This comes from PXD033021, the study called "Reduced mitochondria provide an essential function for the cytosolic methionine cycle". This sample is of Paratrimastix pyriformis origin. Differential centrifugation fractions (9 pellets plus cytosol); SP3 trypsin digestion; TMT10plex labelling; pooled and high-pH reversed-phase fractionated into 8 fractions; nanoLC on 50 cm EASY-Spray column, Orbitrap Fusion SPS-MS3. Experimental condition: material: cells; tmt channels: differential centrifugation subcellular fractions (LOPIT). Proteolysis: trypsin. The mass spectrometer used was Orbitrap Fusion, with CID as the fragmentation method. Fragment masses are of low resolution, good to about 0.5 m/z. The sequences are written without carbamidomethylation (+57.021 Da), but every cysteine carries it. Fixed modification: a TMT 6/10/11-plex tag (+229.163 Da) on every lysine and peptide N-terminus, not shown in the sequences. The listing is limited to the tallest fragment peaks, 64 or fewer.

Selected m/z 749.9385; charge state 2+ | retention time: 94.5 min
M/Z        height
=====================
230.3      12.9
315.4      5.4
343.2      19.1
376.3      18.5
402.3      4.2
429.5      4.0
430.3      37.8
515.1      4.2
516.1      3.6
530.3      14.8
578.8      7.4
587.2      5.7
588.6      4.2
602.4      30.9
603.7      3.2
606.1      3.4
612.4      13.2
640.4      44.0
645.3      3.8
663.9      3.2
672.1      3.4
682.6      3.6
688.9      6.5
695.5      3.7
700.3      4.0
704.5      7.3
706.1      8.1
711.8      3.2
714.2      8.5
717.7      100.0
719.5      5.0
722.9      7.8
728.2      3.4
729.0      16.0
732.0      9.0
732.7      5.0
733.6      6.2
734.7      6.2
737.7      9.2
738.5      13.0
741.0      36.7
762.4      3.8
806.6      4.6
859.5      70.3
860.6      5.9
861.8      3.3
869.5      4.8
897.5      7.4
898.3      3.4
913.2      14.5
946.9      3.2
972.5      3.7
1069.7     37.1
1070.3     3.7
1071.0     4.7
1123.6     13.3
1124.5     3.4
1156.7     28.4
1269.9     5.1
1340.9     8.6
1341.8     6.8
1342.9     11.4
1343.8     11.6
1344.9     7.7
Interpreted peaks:
y(5) 859.5
b(4) 640.4
b(2) 430.3
y(7) 1069.7
precursor-H2O 2+ 741.0
y(3) 602.4
y(8) 1156.7
b(1) 343.2
y(1) 376.3
b(8) 1123.6
a(4) 612.4
b(5) 737.7
b(6) 897.5
y(5) iso1 860.6
a(1) 315.4
b(5)-H2O 719.5
a(2) 402.3
y(4) 762.4
b(6) iso1 898.3
b(8) iso1 1124.5
Proposed peptides:
1. LSPLPCPEK [0.99]
Molecular formula: C62[13C]8H117N13[15N]2O18S
Monoisotopic mass: 1497.8631 Da
Explained intensity: 51%
Bond coverage: 6 of 8
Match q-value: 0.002
Precursor neutral mass: 1497.862 Da
Residues the ladder does not order: P3-L4, P7-E8